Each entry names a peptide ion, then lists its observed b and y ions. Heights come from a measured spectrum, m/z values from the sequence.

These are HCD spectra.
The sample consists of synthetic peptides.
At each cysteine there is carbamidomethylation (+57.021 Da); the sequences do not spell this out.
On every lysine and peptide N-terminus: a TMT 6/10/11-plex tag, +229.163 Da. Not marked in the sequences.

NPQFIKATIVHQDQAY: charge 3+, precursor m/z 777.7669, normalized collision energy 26
```text
344.213  29 [b1+]
679.913  29 [b8++]
736.456  57 [b9++]
761.321  29 [y6+]
785.990  100 [b10++]
854.519  29 [b11++]
```

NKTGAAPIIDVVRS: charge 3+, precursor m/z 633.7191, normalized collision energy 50
```text
262.151  14 [y2+]
344.213  26 [b1+]
351.239  9 [b2++]
401.763  11 [b3++]
430.274  51 [b4++]
460.288  76 [y4+]
465.792  74 [b5++]
501.311  100 [b6++]
549.837  16 [b7++]
575.315  10 [y5+]
606.379  15 [b8++]
688.399  9 [y6+]
720.435  5 [b10++]
801.483  5 [y7+]
802.519  4 [b3+]
819.503  3 [b12++]
859.540  6 [b4+]
898.536  9 [y8+]
930.577  8 [b5+]
969.573  3 [y9+]
1001.614  5 [b6+]
1097.631  3 [y11+]
1198.679  2 [y12+]
```

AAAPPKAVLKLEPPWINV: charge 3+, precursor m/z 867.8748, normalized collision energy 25
```text
232.129  4 [y2+]
301.207  2 [b1+]
345.213  1 [y3+]
443.282  4 [b3+]
497.826  2 [b6++]
533.345  2 [b7++]
582.879  5 [b8++]
628.345  2 [y5+]
639.421  5 [b9++]
725.398  52 [y6+]
818.050  6 [b10++]
874.592  10 [b11++]
939.113  100 [b12++]
987.640  4 [b13++]
1080.172  4 [y15++]
1129.206  4 [b15++]
1185.748  5 [b16++]
```

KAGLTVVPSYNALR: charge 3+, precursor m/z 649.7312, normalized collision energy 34
```text
175.119  18 [y1+]
288.203  2 [y2+]
294.218  5 [b1++]
329.736  6 [b2++]
358.247  14 [b3++]
359.240  2 [y3+]
410.719  23 [y7++]
414.789  26 [b4++]
460.253  2 [y8++]
465.313  79 [b5++]
473.283  2 [y4+]
514.847  100 [b6++]
564.381  90 [b7++]
587.428  2 [b1+]
636.346  5 [y5+]
656.424  7 [b9++]
715.487  1 [b3+]
723.378  9 [y6+]
737.955  3 [b10++]
794.977  5 [b11++]
820.431  82 [y7+]
828.571  3 [b4+]
830.495  4 [b12++]
887.037  2 [b13++]
919.500  13 [y8+]
929.618  6 [b5+]
1018.568  6 [y9+]
1028.687  6 [b6+]
1119.616  6 [y10+]
1127.755  7 [b7+]
1289.721  2 [y12+]
1360.758  2 [y13+]
```

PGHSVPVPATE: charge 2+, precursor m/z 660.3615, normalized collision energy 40
```text
148.060  26 [y1+]
249.108  71 [y2+]
320.145  7 [y3+]
354.206  37 [b5++]
384.244  14 [b2+]
402.732  10 [b6++]
417.198  58 [y4+]
452.266  11 [b7++]
500.793  3 [b8++]
521.303  40 [b3+]
608.335  94 [b4+]
707.404  100 [b5+]
804.457  28 [b6+]
903.525  35 [b7+]
```

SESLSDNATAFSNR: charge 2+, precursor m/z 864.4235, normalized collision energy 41
```text
175.119  80 [y1+]
289.162  17 [y2+]
317.202  50 [b1+]
376.194  18 [y3+]
446.245  73 [b2+]
523.262  19 [y4+]
533.277  89 [b3+]
541.747  1 [y10++]
594.299  22 [y5+]
646.361  59 [b4+]
695.347  13 [y6+]
733.393  31 [b5+]
766.384  17 [y7+]
848.420  97 [b6+]
880.427  100 [y8+]
962.463  46 [b7+]
995.454  10 [y9+]
1033.500  21 [b8+]
1082.486  17 [y10+]
1134.548  11 [b9+]
1195.570  8 [y11+]
1205.585  6 [b10+]
1282.602  17 [y12+]
1352.653  1 [b11+]
1411.645  5 [y13+]
```

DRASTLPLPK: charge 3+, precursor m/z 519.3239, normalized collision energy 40
```text
237.168  10 [y2++]
251.153  3 [b2++]
330.187  3 [b4++]
345.197  3 [b1+]
376.276  21 [y1+]
380.711  12 [b5++]
437.253  13 [b6++]
473.328  100 [y2+]
485.780  23 [b7++]
501.298  2 [b2+]
542.322  6 [b8++]
586.413  7 [y3+]
606.387  1 [y9++]
659.367  1 [b4+]
683.465  12 [y4+]
760.415  7 [b5+]
873.499  12 [b6+]
970.552  1 [b7+]
1083.636  4 [b8+]
```

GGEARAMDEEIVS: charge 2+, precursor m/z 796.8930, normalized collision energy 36
```text
205.118  10 [y2+]
287.192  2 [b1+]
344.213  1 [b2+]
386.219  2 [b6++]
451.739  4 [b7++]
473.256  21 [b3+]
509.253  63 [b8++]
544.293  4 [b4+]
573.774  17 [b9++]
625.290  6 [y11++]
638.295  100 [b10++]
694.838  51 [b11++]
744.372  27 [b12++]
1017.498  4 [b8+]
1120.530  5 [y10+]
1146.541  1 [b9+]
1275.584  7 [b10+]
1306.594  1 [y12+]
1388.668  1 [b11+]
```

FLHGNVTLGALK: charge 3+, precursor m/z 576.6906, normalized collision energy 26
```text
314.194  4 [b3++]
342.705  5 [b4++]
365.755  2 [y5++]
376.276  30 [y1+]
399.727  49 [b5++]
416.279  2 [y6++]
449.261  53 [b6++]
489.360  33 [y2+]
499.785  44 [b7++]
556.327  24 [b8++]
560.397  23 [y3+]
584.837  34 [b9++]
617.418  100 [y4+]
620.356  24 [b10++]
627.382  8 [b3+]
676.898  5 [b11++]
684.403  2 [b4+]
730.502  32 [y5+]
798.446  3 [b5+]
831.550  24 [y6+]
897.514  3 [b6+]
930.619  2 [y7+]
998.562  1 [b7+]
```

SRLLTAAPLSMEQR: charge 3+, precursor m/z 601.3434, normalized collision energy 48
```text
175.119  100 [y1+]
237.155  58 [b2++]
293.697  6 [b3++]
303.178  83 [y2+]
317.202  15 [b1+]
350.239  10 [b4++]
400.763  29 [b5++]
432.220  9 [y3+]
436.282  45 [b6++]
471.800  62 [b7++]
473.303  13 [b2+]
520.327  28 [b8++]
563.261  10 [y4+]
576.869  11 [b9++]
586.387  3 [b3+]
620.385  3 [b10++]
650.293  46 [y5+]
699.471  2 [b4+]
763.377  26 [y6+]
800.519  10 [b5+]
860.429  23 [y7+]
871.556  11 [b6+]
931.467  6 [y8+]
942.593  16 [b7+]
1002.504  4 [y9+]
1103.551  3 [y10+]
```

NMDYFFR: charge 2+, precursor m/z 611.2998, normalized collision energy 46
```text
175.119  53 [y1+]
322.187  9 [y2+]
344.213  31 [b1+]
469.256  5 [y3+]
475.254  13 [b2+]
590.281  100 [b3+]
632.319  27 [y4+]
747.346  1 [y5+]
753.344  11 [b4+]
878.387  1 [y6+]
```

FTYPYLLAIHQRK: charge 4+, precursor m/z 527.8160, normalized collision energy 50
```text
330.721  2 [y3++]
376.276  24 [y1+]
377.239  61 [b1+]
399.251  7 [y4++]
455.793  5 [y5++]
478.286  100 [b2+]
491.311  10 [y6++]
532.377  2 [y2+]
547.853  10 [y7++]
604.395  6 [y8++]
641.350  67 [b3+]
660.435  3 [y3+]
685.927  1 [y9++]
797.494  4 [y4+]
901.466  6 [b5+]
910.578  2 [y5+]
981.616  3 [y6+]
1094.700  1 [y7+]
```

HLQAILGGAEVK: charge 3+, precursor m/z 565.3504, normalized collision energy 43
```text
184.118  1 [b1++]
240.660  3 [b2++]
304.690  100 [b3++]
340.208  67 [b4++]
367.229  39 [b1+]
376.276  52 [y1+]
396.750  4 [b5++]
475.344  32 [y2+]
480.313  33 [b2+]
481.803  1 [b7++]
604.387  13 [y3+]
608.372  30 [b3+]
675.424  4 [y4+]
679.409  37 [b4+]
732.445  6 [y5+]
789.467  17 [y6+]
792.493  9 [b5+]
902.551  4 [y7+]
905.577  1 [b6+]
```